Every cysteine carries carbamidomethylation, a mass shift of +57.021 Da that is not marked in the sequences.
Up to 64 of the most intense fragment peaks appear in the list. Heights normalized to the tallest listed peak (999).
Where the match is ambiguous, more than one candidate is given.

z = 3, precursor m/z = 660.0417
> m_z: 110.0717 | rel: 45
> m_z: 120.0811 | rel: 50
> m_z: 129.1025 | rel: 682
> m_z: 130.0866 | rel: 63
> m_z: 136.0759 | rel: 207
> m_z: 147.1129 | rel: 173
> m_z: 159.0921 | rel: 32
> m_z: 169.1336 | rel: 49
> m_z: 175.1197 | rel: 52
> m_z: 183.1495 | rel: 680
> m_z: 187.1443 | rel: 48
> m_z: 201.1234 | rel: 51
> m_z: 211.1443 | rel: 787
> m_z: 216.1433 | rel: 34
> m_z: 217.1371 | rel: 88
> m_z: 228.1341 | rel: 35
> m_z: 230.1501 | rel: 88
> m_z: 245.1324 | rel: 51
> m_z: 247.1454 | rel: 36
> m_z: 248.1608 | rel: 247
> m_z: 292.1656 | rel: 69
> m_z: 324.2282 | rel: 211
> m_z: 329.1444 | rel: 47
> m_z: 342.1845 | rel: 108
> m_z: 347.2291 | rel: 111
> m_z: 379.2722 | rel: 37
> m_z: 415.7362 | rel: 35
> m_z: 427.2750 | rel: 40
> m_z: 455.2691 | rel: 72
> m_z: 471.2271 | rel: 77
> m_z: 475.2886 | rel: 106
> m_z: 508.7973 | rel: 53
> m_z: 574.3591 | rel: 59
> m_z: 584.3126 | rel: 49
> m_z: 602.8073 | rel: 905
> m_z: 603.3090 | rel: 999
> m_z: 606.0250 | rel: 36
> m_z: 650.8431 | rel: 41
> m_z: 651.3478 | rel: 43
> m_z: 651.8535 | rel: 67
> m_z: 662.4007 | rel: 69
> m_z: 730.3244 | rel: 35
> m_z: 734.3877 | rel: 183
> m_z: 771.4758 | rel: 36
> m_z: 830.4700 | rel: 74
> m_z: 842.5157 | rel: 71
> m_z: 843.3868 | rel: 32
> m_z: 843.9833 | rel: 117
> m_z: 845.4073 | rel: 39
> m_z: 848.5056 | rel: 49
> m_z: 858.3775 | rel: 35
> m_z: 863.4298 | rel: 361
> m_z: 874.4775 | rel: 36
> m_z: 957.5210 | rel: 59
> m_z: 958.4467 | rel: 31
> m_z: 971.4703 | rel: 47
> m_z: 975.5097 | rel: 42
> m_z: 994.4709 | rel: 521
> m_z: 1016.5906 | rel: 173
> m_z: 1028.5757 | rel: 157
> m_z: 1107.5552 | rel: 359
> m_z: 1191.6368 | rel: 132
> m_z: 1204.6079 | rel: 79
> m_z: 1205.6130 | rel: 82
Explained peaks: y(1) (175.1197), y(5) (662.4007), y(7) (848.5056), y(9) (1016.5906), y(9)^2 (508.7973), y(15)^2 (843.9833), b(2) (292.1656), immonium F (120.0811), immonium Y (136.0759)
Match: YKDVNITKPASVFVQLR (fairly confident)
Share of listed intensity explained: 9%
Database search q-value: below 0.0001
Protein match: Nuclear factor NF-kappa-B p105 subunit (Nfkb1, P25799)
Position in protein: 316-332
Precursor neutral mass: 1977.103 Da
Residues whose order the peaks leave open: Y1-K2, D3-K8, P9-A10, S11-V12, F13-L16
Apparently also in the isolation window: LPLMECVQVTK (2+, m/z 659.35): y(1) (147.1129), b(2) (211.1443), y(2) (248.1608), b(3) (324.2282), y(3) (347.2291), b(4) (455.2691), y(4) (475.2886), y(5) (574.3591), b(5) (584.3126), y(6) (734.3877), y(7) (863.4298), b(8) (971.4703), y(8) (994.4709), y(9) (1107.5552), y(10) (1204.6079)

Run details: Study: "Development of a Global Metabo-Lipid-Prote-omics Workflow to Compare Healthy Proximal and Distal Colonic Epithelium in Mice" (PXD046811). Taxon: Mus musculus. MTBE/MeOH/NH4Cl extraction; protein pellet lysed in urea, reduced, alkylated, trypsin digested, C18 desalted; nanoLC Q Exactive HF-X, DDA, positive mode. Sample details: genotype: wild type; health: healthy. Enzyme used for proteolysis: trypsin. Which instrument and fragmentation? Q Exactive HF-X and HCD.